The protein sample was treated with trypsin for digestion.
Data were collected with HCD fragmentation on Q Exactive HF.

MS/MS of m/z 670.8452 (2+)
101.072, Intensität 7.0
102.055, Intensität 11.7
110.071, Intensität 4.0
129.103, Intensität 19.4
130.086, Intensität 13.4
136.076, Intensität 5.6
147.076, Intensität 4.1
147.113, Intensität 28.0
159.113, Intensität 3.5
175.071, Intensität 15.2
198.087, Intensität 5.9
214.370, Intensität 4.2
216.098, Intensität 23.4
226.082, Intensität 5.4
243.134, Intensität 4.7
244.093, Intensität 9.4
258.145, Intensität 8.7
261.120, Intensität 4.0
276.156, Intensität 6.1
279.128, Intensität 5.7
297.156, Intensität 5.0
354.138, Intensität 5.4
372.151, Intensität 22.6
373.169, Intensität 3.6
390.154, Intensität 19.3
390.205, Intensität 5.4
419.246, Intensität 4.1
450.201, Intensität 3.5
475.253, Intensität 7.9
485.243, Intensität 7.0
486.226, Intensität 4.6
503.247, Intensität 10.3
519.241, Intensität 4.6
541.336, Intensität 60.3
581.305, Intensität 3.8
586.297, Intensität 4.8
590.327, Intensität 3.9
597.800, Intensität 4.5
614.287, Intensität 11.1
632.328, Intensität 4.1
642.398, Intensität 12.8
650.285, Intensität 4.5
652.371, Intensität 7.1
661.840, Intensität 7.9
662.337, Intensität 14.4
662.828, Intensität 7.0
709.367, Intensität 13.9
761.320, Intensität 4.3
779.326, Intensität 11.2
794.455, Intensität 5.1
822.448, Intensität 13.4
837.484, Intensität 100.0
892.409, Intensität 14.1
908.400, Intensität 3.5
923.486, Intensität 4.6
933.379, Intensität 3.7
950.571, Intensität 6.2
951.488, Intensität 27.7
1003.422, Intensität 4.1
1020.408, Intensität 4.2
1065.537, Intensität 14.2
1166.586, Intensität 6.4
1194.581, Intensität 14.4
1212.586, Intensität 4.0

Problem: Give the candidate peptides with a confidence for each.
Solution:
* (pyro)-QLERAQLENEK (confident)

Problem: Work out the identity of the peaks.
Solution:
147.113	y1 +K
276.156	y2 +E
390.205	y3 +N
519.241	y4 +E
632.328	y5 +L
581.305	b5
709.367	b6 +Q
822.448	b7 +L
951.488	b8 +E
1065.537	b9 +N
1194.581	b10 +E
597.800	b10(2+)
129.103	y1-H2O
130.086	y1-NH3
258.145	y2-H2O
373.169	y3-NH3
794.455	a7
1166.586	a10
661.840	prec-H2O(2+)
662.337	prec-NH3(2+)
101.072	imm(Q)
102.055	imm(E)

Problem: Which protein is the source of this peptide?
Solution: Radixin (Rdx, P26043), residues 317 to 327.

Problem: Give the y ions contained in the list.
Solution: y1, y2, y3, y4 and y5.

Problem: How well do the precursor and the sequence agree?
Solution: Expected m/z 670.8439; deviation +2.0 ppm.